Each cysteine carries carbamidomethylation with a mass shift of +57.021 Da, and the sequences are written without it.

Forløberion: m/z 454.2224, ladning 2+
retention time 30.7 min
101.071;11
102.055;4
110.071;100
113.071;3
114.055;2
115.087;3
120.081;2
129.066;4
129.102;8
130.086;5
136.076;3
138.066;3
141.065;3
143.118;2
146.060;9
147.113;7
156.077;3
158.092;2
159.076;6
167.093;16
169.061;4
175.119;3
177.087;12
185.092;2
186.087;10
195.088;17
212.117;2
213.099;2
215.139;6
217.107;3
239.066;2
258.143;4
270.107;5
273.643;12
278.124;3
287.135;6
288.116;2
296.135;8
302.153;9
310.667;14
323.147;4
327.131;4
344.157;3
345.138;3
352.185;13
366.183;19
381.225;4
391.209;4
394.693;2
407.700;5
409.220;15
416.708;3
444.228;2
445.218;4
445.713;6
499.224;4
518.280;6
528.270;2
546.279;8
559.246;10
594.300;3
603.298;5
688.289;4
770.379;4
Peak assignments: 177.087 is y2 +TG | 499.224 is y5 +HGQ | 770.379 is y8 +GTI | 195.088 is b2 +HG | 296.135 is b3 +T | 409.220 is b4 +I | 546.279 is b5 +H | 273.643 is b5^2 | 603.298 is b6 +G | 302.153 is b6^2 | 366.183 is b7^2 +Q | 416.708 is b8^2 +T | 159.076 is y2-H2O | 287.135 is y3-H2O | 288.116 is y3-NH3 | 344.157 is y4-H2O | 345.138 is y4-NH3 | 594.300 is y6-H2O | 278.124 is b3-H2O | 391.209 is b4-H2O | 528.270 is b5-H2O | 407.700 is b8-H2O^2 | 167.093 is a2 | 381.225 is a4 | 518.280 is a5 | 445.218 is parent-H2O^2 | 445.713 is parent-NH3^2 | 158.092 is internal GQ-CO | 186.087 is internal GQ | 215.139 is internal TI | 323.147 is internal HGQ | 101.071 is immonium Q | 110.071 is immonium H
Call: HGTIHGQTG, secure
Modifications: none
Monoisotopic mass: 906.4308 Da
Mass error: -0.6 ppm
Intensity explained: 70%
Bond coverage: 8 of 8
Precursor neutral mass: 906.430 Da
Cleavage: one end was not made by the enzyme
Order not fixed by the main ion series: none

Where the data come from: This one is from Homo sapiens. Sample details: material: skin stratum corneum (tape strip); clinical group: normal skin. Protein digestion was performed with trypsin. For these measurements the instrument was Q Exactive and fragmentation was done by HCD.